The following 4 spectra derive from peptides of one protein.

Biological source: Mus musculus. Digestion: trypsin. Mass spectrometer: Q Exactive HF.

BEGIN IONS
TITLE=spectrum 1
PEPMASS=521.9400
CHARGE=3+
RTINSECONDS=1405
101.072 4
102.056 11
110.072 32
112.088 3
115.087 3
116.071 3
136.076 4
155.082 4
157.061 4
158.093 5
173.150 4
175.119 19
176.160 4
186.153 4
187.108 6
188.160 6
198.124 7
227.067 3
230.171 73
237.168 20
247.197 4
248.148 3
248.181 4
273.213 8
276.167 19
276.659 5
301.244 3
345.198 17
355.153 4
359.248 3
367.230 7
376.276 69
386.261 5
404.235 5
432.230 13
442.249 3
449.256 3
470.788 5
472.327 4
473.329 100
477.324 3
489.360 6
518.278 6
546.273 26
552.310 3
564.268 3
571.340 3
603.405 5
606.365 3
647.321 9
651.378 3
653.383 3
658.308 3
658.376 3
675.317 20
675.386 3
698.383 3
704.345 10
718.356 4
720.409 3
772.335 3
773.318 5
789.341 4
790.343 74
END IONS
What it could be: {"(+229.16)-DSNEDVSDPK(+229.16)": "90%"}
Peak assignments:
| m/z | ion |
|---|---|
| 376.276 | y1 |
| 473.329 | y2 |
| 237.168 | y2++ |
| 675.386 | y4 |
| 345.198 | b1 |
| 432.230 | b2 |
| 546.273 | b3 |
| 675.317 | b4 |
| 790.343 | b5 |
| 359.248 | y1-NH3 |
| 772.335 | b5-H2O |
| 773.318 | b5-NH3 |
| 404.235 | a2 |
| 518.278 | a3 |
| 647.321 | a4 |
| 187.108 | internal-VS |
| 102.056 | imm. E |
| 230.171 | cleaved tag |

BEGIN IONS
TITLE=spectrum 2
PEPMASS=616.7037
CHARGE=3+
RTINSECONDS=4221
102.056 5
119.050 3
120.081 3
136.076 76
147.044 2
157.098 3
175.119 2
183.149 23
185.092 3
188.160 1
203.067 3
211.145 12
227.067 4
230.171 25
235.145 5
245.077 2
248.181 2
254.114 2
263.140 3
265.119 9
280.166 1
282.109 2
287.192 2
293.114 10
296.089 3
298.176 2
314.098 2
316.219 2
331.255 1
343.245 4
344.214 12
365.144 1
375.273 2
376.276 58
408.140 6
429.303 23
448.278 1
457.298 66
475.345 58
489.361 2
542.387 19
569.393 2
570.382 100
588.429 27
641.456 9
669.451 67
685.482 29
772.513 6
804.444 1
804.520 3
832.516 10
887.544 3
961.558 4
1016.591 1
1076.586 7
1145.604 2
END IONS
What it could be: {"(+229.16)-GGLIVYEDSPLVK(+229.16)": "99%"}
Peak assignments:
| m/z | ion |
|---|---|
| 376.276 | y1 |
| 475.345 | y2 |
| 588.429 | y3 |
| 685.482 | y4 |
| 343.245 | y4++ |
| 772.513 | y5 |
| 887.544 | y6 |
| 1016.591 | y7 |
| 287.192 | b1 |
| 344.214 | b2 |
| 457.298 | b3 |
| 570.382 | b4 |
| 669.451 | b5 |
| 832.516 | b6 |
| 961.558 | b7 |
| 1076.586 | b8 |
| 1145.604 | b9-H2O |
| 316.219 | a2 |
| 429.303 | a3 |
| 542.387 | a4 |
| 641.456 | a5 |
| 804.520 | a6 |
| 157.098 | internal-SP-CO |
| 183.149 | internal-PL-CO |
| 185.092 | internal-SP |
| 203.067 | internal-DS |
| 211.145 | internal-PL |
| 227.067 | internal-ED-H2O |
| 235.145 | internal-VY-CO |
| 245.077 | internal-ED |
| 263.140 | internal-VY |
| 265.119 | internal-YE-CO |
| 280.166 | internal-SPL-H2O |
| 293.114 | internal-YE |
| 298.176 | internal-SPL |
| 408.140 | internal-YED |
| 102.056 | imm. E |
| 136.076 | imm. Y |
| 230.171 | cleaved tag |

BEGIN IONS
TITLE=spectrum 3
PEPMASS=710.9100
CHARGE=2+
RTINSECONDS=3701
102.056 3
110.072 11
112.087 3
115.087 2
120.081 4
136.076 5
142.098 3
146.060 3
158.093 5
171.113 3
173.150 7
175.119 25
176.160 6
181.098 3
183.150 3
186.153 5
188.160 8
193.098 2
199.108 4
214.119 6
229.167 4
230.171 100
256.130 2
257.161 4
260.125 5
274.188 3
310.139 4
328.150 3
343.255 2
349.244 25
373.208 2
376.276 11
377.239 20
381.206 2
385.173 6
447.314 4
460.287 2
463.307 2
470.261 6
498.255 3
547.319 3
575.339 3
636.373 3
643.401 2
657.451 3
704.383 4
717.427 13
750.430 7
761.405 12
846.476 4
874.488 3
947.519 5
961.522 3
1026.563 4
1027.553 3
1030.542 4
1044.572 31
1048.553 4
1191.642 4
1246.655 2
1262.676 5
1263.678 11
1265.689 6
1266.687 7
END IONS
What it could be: {"(+229.16)-FPTEGLSSVVR": "99%"}
Peak assignments:
| m/z | ion |
|---|---|
| 175.119 | y1 |
| 274.188 | y2 |
| 460.287 | y4 |
| 547.319 | y5 |
| 717.427 | y7 |
| 846.476 | y8 |
| 947.519 | y9 |
| 1044.572 | y10 |
| 377.239 | b1 |
| 575.339 | b3 |
| 704.383 | b4 |
| 761.405 | b5 |
| 874.488 | b6 |
| 961.522 | b7 |
| 1048.553 | b8 |
| 158.093 | y1-NH3 |
| 257.161 | y2-NH3 |
| 1026.563 | y10-H2O |
| 1027.553 | y10-NH3 |
| 1030.542 | b8-H2O |
| 349.244 | a1 |
| 310.139 | internal-PTE-H2O |
| 328.150 | internal-PTE |
| 373.208 | internal-SSVV |
| 385.173 | internal-PTEG |
| 498.255 | internal-PTEGL |
| 102.056 | imm. E |
| 112.087 | imm. R-NH3 |
| 120.081 | imm. F |
| 230.171 | cleaved tag |

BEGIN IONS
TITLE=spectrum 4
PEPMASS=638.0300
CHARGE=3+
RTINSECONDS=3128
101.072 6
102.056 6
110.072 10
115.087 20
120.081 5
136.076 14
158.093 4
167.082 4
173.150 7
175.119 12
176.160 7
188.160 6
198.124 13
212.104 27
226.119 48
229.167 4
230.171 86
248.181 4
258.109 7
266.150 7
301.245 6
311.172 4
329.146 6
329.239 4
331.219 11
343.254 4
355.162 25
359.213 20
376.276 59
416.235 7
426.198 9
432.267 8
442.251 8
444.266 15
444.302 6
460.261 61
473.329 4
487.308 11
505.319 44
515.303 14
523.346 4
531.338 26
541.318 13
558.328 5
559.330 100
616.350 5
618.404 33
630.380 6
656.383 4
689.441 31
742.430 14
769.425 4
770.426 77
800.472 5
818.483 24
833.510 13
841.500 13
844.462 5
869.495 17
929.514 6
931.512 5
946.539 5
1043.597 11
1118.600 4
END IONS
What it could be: {"(+229.16)-ETVPNVPQEALEK(+229.16)": "90%"}
Peak assignments:
| m/z | ion |
|---|---|
| 376.276 | y1 |
| 505.319 | y2 |
| 618.404 | y3 |
| 689.441 | y4 |
| 818.483 | y5 |
| 946.539 | y6 |
| 1043.597 | y7 |
| 359.213 | b1 |
| 460.261 | b2 |
| 559.330 | b3 |
| 656.383 | b4 |
| 770.426 | b5 |
| 869.495 | b6 |
| 487.308 | y2-H2O |
| 800.472 | y5-H2O |
| 929.514 | y6-NH3 |
| 442.251 | b2-H2O |
| 541.318 | b3-H2O |
| 331.219 | a1 |
| 432.267 | a2 |
| 531.338 | a3 |
| 742.430 | a5 |
| 841.500 | a6 |
| 198.124 | internal-PQ-CO |
| 212.104 | internal-PN |
| 226.119 | internal-PQ |
| 258.109 | internal-QE |
| 311.172 | internal-VPN |
| 329.146 | internal-QEA |
| 355.162 | internal-PQE |
| 426.198 | internal-PQEA |
| 101.072 | imm. Q |
| 102.056 | imm. E |
| 230.171 | cleaved tag |

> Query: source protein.
von Willebrand factor A domain-containing protein 8 (Vwa8, Q8CC88).